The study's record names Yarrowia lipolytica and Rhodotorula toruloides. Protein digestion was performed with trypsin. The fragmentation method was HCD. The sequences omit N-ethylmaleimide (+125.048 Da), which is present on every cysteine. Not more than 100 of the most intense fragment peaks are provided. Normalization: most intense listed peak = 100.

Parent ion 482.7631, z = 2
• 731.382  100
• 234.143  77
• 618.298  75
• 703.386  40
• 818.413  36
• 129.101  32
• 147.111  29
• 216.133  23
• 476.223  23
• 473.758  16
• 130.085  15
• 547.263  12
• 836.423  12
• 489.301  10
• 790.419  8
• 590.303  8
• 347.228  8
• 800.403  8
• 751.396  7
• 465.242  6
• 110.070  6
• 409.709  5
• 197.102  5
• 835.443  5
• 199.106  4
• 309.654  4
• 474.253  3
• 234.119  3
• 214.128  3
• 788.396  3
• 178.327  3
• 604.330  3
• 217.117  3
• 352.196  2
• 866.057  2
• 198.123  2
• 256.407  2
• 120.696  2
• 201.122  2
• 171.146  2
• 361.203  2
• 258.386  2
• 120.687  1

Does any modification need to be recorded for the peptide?
No reportable modification.

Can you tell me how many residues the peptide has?
The peptide is 9 residues long.

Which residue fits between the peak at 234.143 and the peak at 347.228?
It works out to 113.085, which fits leucine or isoleucine (L/I) (residue mass 113.084).

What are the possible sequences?
GRFDAAISK, confident, 99%

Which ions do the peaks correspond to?
ion	m/z
y1-H2O	129.101
y1-NH3	130.085
y1	147.111
b2-NH3	197.102
y4-NH3++	201.122
b2	214.128
y2-H2O	216.133
y2-NH3	217.117
y2	234.143
b6++	309.654
y3	347.228
b3	361.203
b8++	409.709
p-H2O++	473.758
p-NH3++	474.253
b4	476.223
y5	489.301
b5	547.263
a6	590.303
y6	604.330
b6	618.298
a7	703.386
b7	731.382
y7	751.396
a8	790.419
b8-H2O	800.403
b8	818.413

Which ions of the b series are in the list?
b2, b3, b4, b5, b6, b7 and b8.

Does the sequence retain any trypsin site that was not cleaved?
1 missed: after R2.

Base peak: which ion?
m/z 731.382 is identified as b7, representing the first 7 residues (GRFDAAI), charge 1+.